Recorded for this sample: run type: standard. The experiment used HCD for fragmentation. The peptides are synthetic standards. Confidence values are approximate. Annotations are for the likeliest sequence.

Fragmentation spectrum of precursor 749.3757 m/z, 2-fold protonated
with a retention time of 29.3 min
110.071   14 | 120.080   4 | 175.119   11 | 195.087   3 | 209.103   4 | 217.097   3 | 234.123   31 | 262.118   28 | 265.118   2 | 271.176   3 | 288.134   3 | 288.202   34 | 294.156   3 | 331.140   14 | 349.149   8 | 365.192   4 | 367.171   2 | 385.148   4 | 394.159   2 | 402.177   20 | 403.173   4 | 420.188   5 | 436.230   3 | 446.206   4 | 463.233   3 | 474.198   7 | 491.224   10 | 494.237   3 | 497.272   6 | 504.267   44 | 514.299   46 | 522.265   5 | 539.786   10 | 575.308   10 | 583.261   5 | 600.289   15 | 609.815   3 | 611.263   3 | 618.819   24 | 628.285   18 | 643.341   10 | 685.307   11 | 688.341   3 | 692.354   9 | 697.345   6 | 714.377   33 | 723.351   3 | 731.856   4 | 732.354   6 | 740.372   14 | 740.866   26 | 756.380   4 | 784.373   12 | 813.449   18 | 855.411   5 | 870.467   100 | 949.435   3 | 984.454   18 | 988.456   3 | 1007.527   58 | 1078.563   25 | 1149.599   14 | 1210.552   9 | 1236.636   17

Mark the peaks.
y1 +R 175.119
y2 +L 288.202
y4 +PE 514.299
y5 +E 643.341
y6 +A 714.377
y7 +V 813.449
y8 +G 870.467
y9 +H 1007.527
y9++ 504.267
y10 +A 1078.563
y10++ 539.786
y11 +A 1149.599
y11++ 575.308
y12 +S 1236.636
y12++ 618.819
y13++ +F 692.354
b2 +NF 262.118
b3 +S 349.149
b4 +A 420.188
b5 +A 491.224
b6 +H 628.285
b7 +G 685.307
b8 +V 784.373
b9 +A 855.411
b10 +E 984.454
b12 +PE 1210.552
y2-NH3 271.176
y4-NH3 497.272
y6-NH3 697.345
y12-H2O++ 609.815
b3-H2O 331.140
b4-H2O 402.177
b5-NH3 474.198
b6-NH3 611.263
a2 234.123
a5 463.233
a6 600.289
a8 756.380
parent-H2O++ 740.372
parent-NH3++ 740.866
int(HG) 195.087
int(AH) 209.103
int(HGV) 294.156
int(AHGV) 365.192
int(SAAH) 367.171
H immonium 110.071
F immonium 120.080

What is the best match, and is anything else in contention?
* NFSAAHGVAEPELR 0.99

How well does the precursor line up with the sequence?
Taking 749.3759 as the calculated m/z, the error equals -0.2 ppm.